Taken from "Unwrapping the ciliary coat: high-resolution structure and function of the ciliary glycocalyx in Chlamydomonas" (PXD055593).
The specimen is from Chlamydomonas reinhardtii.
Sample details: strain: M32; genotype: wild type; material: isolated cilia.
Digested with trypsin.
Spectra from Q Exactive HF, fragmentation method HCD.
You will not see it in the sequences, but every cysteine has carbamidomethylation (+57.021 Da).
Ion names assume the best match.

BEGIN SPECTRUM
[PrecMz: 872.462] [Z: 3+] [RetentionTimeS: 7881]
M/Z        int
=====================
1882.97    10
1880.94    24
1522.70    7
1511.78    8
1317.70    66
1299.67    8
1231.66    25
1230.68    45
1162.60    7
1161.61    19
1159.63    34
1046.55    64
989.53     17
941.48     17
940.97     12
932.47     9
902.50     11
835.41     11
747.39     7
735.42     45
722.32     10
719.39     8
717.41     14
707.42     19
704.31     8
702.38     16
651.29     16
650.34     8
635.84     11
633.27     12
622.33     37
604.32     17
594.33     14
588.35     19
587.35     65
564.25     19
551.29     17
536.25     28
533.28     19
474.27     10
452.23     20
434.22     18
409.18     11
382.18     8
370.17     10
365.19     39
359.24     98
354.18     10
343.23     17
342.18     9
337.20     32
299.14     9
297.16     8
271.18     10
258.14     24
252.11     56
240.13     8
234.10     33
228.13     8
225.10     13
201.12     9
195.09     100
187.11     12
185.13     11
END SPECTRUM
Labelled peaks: 359.24 y3 +ALR; 474.27 y4 +D; 587.35 y5 +L; 702.38 y6 +D; 902.50 y8 +TV; 989.53 y9 +S; 1046.55 y10 +G; 1159.63 y11 +L; 1230.68 y12 +A; 1317.70 y13 +S; 1511.78 y15 +GH; 1880.94 y20; 940.97 y20²⁺; 195.09 b2 +HG; 252.11 b3 +G; 365.19 b4 +L; 452.23 b5 +S; 551.29 b6 +V; 622.33 b7 +A; 735.42 b8 +L; 1161.61 b14; 271.18 y2-NH3; 747.39 y15-H2O²⁺; 932.47 y20-NH3²⁺; 234.10 b3-H2O; 434.22 b5-H2O; 533.28 b6-H2O; 604.32 b7-H2O; 717.41 b8-H2O; 337.20 a4; 594.33 a7; 707.42 a8; 185.13 AL internal; 187.11 SV internal; 201.12 LS internal; 225.10 HS internal; 228.13 GGL internal; 240.13 GLS-H2O internal; 258.14 GLS internal; 299.14 PGSG internal; 370.17 PGSGA internal; 941.48 y20²⁺ 13C
Proposed peptide: HGGLSVALPGSGAGHSALGSTVDLDALR - firm, 99%
Bonds covered: 19 of 27 | Source protein: Kinesin motor domain-containing protein (CHLRE_12g546100v5, A0A2K3D6I6) | Protein positions: 877-904 | Protein's organism: Chlamydomonas reinhardtii | Residues the ladder does not order: H1-G2, P9-A13, T21-V22, A26-R28